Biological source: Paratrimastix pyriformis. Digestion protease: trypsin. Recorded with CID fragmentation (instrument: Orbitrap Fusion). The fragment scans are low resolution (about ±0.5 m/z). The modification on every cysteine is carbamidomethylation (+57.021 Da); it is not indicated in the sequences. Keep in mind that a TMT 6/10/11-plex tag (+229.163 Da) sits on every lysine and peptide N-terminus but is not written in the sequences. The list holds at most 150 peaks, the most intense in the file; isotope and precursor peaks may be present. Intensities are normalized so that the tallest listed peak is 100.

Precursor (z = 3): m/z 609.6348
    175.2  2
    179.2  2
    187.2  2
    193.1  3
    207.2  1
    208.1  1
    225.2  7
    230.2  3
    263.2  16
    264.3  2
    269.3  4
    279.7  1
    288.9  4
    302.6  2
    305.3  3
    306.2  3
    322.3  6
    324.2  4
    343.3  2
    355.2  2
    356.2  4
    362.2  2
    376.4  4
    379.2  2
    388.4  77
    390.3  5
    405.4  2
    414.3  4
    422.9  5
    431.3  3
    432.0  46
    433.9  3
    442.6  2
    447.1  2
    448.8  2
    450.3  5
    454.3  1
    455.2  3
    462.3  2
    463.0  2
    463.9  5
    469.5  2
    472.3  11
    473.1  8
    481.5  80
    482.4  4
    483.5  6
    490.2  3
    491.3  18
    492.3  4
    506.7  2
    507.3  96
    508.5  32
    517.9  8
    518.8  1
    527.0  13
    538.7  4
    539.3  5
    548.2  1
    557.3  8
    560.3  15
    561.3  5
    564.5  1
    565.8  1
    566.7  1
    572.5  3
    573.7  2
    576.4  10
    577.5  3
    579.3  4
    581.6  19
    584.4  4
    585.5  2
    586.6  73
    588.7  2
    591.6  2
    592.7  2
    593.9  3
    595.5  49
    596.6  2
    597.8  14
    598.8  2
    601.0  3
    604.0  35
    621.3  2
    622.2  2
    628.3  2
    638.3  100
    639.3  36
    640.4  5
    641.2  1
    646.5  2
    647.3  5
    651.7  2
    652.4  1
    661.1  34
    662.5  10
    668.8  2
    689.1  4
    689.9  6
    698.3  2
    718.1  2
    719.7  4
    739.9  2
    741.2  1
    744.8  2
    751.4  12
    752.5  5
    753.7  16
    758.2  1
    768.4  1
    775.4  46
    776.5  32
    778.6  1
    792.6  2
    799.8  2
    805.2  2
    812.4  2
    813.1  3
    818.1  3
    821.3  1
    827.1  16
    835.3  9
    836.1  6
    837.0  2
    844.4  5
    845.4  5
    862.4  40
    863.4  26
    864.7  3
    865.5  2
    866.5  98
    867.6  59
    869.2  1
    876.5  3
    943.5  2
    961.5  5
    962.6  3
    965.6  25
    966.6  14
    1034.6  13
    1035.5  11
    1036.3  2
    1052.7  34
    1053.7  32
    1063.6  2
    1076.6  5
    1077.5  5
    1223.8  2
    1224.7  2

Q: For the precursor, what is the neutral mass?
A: 1825.883 Da; that is (m/z − 1.00728) times 3.

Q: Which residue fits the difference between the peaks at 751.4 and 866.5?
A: The interval measures 115.1 and matches aspartate (D), residue mass 115.0.

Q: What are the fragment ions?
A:
  175.2 y1
  450.3 y3
  507.3 y4
  638.3 y5
  775.4 y6
  388.4 y6^2
  862.4 y7
  432.0 y7^2
  961.5 y8
  481.5 y8^2
  1076.6 y9
  668.8 y11^2
  390.3 b1
  491.3 b2
  751.4 b4
  866.5 b5
  965.6 b6
  1052.7 b7
  527.0 b7^2
  595.5 b8^2
  661.1 b9^2
  753.7 b11^2
  827.1 b12^2
  621.3 y5-NH3
  472.3 y8-H2O^2
  1034.6 b7-H2O
  362.2 a1
  576.4 a3
  604.0 precursor-H2O^3
  492.3 b2 isotope
  508.5 y4 isotope
  639.3 y5 isotope
  752.5 b4 isotope
  863.4 y7 isotope
  867.6 b5 isotope
  962.6 y8 isotope
  966.6 b6 isotope

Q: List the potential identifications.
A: CTIFDVSHMGQFR, probability 99%

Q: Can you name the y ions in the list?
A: y1, y3, y4, y5, y6, y7, y8, y9 and y11.

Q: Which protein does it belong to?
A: Aminomethyltransferase (PAPYR_11848, A0ABQ8U2Y0), residues 116 to 128 (other genes whose proteins hold it: 1).